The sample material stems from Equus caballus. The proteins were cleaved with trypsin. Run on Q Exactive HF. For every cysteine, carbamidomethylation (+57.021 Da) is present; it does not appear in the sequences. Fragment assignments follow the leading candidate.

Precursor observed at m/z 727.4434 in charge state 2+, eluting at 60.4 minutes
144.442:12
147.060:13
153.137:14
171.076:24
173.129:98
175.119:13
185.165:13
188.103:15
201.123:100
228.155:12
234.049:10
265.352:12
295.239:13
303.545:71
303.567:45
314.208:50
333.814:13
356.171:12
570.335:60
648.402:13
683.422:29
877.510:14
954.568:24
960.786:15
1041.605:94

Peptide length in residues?
Its length is 14 residues.

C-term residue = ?
Arginine, i.e. R.

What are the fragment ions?
a2 173.129, y1 175.119, b2 201.123, b3 314.208, y5 570.335, y6 683.422, y9 954.568, y10 1041.605

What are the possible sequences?
#1 SILVSGTILPVAQR, probability 0.99